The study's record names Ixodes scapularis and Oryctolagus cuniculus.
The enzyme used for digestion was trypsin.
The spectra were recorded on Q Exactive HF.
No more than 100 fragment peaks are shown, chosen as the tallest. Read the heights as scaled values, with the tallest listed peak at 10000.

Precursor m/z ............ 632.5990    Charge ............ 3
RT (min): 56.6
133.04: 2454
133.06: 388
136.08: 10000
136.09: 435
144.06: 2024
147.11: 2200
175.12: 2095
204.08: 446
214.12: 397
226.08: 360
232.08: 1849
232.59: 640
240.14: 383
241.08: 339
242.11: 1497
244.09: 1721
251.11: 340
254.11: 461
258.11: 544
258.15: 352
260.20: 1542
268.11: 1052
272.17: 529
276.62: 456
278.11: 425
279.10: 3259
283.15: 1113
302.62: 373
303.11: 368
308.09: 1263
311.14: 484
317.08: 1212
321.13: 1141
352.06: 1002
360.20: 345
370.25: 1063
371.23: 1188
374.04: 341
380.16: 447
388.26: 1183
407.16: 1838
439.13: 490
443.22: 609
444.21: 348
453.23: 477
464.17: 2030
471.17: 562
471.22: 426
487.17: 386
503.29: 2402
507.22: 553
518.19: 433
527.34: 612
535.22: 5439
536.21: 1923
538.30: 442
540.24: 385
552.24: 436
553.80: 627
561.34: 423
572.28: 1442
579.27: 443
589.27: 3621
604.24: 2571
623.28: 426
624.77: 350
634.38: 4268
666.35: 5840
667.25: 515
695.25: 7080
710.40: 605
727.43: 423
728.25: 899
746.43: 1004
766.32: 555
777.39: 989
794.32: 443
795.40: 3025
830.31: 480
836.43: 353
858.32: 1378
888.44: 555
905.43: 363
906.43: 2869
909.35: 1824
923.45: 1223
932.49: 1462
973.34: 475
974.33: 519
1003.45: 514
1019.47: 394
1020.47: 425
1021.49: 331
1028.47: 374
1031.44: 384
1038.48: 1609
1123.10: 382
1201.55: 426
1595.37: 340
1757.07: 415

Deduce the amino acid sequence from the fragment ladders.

For the precursor at m/z 632.5990 in charge state 3+, the neutral mass is 1894.775 Da.

Stepping through the y ions from the C-terminus, beginning from water plus a proton (19.018):
y1 147.11: +128.09 = K
y2 260.20: +113.09 = L/I
y3 388.26: +128.06 = Q
y4 503.29: +115.03 = D
y5 666.35: +163.06 = Y
y6 795.40: +129.05 = E
y7 923.45: +128.05 = Q
y8 1038.48: +115.03 = D
y9 1201.55: +163.07 = Y
Between the last y ion and the whole peptide (MH+): 694.23 = a gap, not read here

b series (read from the N-terminus; start 1.007, a proton):
b 464.17: +463.16 = a gap, not read here
b 535.22: +71.05 = A
b 695.25: +160.03 = C(+57.02)
b 858.32: +163.07 = Y
b 973.34: +115.02 = D

Result: {463.16}AC[+57.0215]YDQEYDQLK, incomplete where a mass is shown. L is written for L/I.

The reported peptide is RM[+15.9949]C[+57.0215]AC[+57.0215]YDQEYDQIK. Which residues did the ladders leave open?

463.16 = RM[+15.9949]C[+57.0215] (calculated 463.167)
The whole peptide comes to 1894.765 Da, against 1894.775 measured.

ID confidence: 0.99
Ions assigned:
- 133.04: Imm-C(cam)
- 136.08: Imm-Y
- 144.06: b2-NH3^2
- 147.11: y1
- 204.08: internal-C[+57.0215]A-CO
- 232.08: internal-C[+57.0215]A
- 232.59: b3^2
- 244.09: internal-DQ
- 251.11: internal-YD-CO
- 258.11: internal-QE
- 260.20: y2
- 268.11: b4^2
- 279.10: internal-YD
- 370.25: y3-H2O
- 371.23: y3-NH3
- 388.26: y3
- 407.16: internal-YDQ
- 439.13: internal-C[+57.0215]YD
- 453.23: y7-H2O^2
- 464.17: b3
- 487.17: b7^2
- 503.29: y4
- 507.22: a4
- 518.19: b4-NH3
- 535.22: b4
- 666.35: y5
- 667.25: a5
- 695.25: b5
- 777.39: y6-H2O
- 794.32: b6-CH4SO
- 795.40: y6
- 830.31: a6
- 858.32: b6
- 906.43: y7-NH3
- 923.45: y7
- 973.34: b7
- 1020.47: y8-H2O
- 1038.48: y8
- 1201.55: y9